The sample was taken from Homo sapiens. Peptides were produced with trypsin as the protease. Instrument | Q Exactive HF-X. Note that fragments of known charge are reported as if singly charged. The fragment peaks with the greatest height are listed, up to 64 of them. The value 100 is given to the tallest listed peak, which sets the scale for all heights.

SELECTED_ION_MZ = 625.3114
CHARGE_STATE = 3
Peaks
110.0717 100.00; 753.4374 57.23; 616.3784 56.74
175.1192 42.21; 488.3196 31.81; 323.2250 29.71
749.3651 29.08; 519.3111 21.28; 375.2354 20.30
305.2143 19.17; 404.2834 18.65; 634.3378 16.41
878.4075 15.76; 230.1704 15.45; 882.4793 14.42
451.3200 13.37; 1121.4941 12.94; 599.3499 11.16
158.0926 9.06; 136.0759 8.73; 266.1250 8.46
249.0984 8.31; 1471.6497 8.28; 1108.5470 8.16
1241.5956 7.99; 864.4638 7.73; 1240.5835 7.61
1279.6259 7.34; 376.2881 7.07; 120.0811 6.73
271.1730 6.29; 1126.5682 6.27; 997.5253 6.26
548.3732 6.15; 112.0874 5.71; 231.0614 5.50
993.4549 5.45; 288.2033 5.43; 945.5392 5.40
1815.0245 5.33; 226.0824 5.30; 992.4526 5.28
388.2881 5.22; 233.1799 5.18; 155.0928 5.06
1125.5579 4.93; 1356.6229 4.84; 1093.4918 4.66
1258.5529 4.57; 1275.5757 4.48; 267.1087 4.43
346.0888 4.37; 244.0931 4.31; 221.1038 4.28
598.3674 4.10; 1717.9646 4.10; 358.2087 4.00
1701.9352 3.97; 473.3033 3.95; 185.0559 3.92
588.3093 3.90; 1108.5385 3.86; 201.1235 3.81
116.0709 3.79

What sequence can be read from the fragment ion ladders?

Precursor m/z 625.3114 at 3+ works out to 1872.912 Da neutral mass.

y ions in order from the C-terminus, measured from water plus a proton (19.018):
y1 175.1192: +156.1014 = R
y2 288.2033: +113.0841 = L/I
y3 375.2354: +87.0321 = S
y4 488.3196: +113.0842 = L/I
y5 616.3784: +128.0588 = Q
y6 753.4374: +137.0590 = H
y7 882.4793: +129.0419 = E
y9 1125.5579: +243.0786 = a gap consistent with D + Q, or E + N
y10 1240.5835: +115.0256 = D
Intact peptide (MH+) less the final y ion: 633.34 = a gap of unknown composition

b series, read from the N-terminus, beginning at a proton (1.007):
b1 404.2834: +403.2761 = V with the terminal +304.21
b2 519.3111: +115.0277 = D
b3 634.3378: +115.0267 = a mass that would fit D
b4 749.3651: +115.0273 = D
b5 878.4075: +129.0424 = E
b6 992.4526: +114.0451 = N
b7 1121.4941: +129.0415 = E
b8 1258.5529: +137.0588 = H

So far the sequence reads (tmtpro)-VD<gap 115.0267>DENEHQLSLR, with masses in place of the unread parts. L = Leu or Ile.

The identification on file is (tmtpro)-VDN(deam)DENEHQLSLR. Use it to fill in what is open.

N(deam) accounts for the 115.0267 gap (calc. 115.027).
Total: 1872.914 Da calculated, 1872.912 Da from the precursor.

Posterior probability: 0.99
Identified fragments:
ion	m/z
immonium H	110.0717
y6	753.4374
y5	616.3784
y1	175.1192
y4	488.3196
b4	749.3651
b2	519.3111
y3	375.2354
intact tag	305.2143
b1	404.2834
b3	634.3378
b5	878.4075
y7	882.4793
b7	1121.4941
y5-NH3	599.3499
y1-NH3	158.0926
internal-HQ	266.1250
internal-EH-H2O	249.0984
y10 13C	1241.5956
y7-H2O	864.4638
y10	1240.5835
a1	376.2881
y9 13C	1126.5682
immonium R-NH3	112.0874
internal-DN(deam)	231.0614
b6 13C	993.4549
y2	288.2033
internal-EN-H2O	226.0824
b6	992.4526
y9	1125.5579
a7	1093.4918
b8	1258.5529
internal-EH	267.1087
internal-DN(deam)D	346.0888
internal-EN	244.0931
y5-H2O	598.3674
y3-NH3	358.2087
y9-NH3	1108.5385
internal-LS	201.1235